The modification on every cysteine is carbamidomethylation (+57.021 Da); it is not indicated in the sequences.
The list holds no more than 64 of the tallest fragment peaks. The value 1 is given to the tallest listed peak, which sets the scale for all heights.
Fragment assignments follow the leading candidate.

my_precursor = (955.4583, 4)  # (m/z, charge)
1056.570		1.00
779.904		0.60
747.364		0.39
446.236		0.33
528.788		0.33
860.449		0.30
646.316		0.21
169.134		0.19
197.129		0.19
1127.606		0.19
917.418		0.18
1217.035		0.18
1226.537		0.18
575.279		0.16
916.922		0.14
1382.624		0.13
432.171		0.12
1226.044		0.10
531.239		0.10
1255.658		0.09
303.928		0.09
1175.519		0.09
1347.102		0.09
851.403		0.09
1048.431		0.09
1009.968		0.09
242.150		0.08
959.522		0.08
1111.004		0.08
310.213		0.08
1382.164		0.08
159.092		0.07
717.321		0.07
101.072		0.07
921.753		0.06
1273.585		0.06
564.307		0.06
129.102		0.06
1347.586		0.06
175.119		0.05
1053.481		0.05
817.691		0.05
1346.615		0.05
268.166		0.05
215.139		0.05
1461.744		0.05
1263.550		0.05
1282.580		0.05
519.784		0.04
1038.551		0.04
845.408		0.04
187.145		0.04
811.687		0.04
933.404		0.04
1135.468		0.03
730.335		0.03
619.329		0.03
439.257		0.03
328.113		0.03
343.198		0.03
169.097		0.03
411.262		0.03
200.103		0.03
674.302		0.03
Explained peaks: imm Q = 101.07; imm W = 159.09; internal AP = 169.10; internal PV-CO = 169.13; y1 = 175.12; internal TL-CO = 187.15; internal PV = 197.13; internal QA = 200.10; internal TL = 215.14; internal LQ = 242.15; internal APV = 268.17; internal PVL = 310.21; internal TLQ = 343.20; internal PVLT = 411.26; b3 = 432.17; internal PVEL = 439.26; y4 = 446.24; y10-H2O++ = 519.78; y10++ = 528.79; b4 = 531.24; y11++ = 564.31; y5 = 575.28; y12-H2O++ = 619.33; y6 = 646.32; b5 = 717.32; b12++ = 730.34; y7 = 747.36; b20+++ = 817.69; b14++ = 851.40; y8 = 860.45; b15++ = 916.92; b15++ isotope = 917.42; b23+++ = 921.75; b7 = 933.40; y9 = 959.52; b16++ = 1009.97; y10-H2O = 1038.55; b8 = 1048.43; b17++ = 1053.48; y10 = 1056.57; b18++ = 1111.00; y11 = 1127.61; b19++ = 1175.52; b20-H2O++ = 1217.04; b20++ = 1226.04; b20++ isotope = 1226.54; y12 = 1255.66; b10 = 1263.55; b21-H2O++ = 1273.59; b21++ = 1282.58; b22++ = 1346.62
Sequence: YMHVWSEDSKPVELMWSDETLQAPVLTAEPSSR
P(correct): 99%
Alternative assignments: none close
Modifications: none
Theoretical neutral mass: 3817.7968 Da
Error: +1.9 ppm
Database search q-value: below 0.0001
Source protein: Alpha-1B-glycoprotein (A1bg, Q19LI2)
Residues: 299-331
Precursor neutral mass: 3817.804 Da
Residues whose order the peaks leave open: Y1-H3, S6-E7, S9-K10, P11-V12, E13-L14, P30-S32

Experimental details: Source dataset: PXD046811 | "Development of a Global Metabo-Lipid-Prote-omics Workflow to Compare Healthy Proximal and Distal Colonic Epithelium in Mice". Taxonomy: Mus musculus. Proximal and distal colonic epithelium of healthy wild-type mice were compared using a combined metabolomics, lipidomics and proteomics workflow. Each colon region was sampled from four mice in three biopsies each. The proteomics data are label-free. Conditions of this sample: genotype: wild type; health: healthy. Peptides were produced with trypsin as the protease. Fragmentation by HCD; spectra measured on Q Exactive HF-X.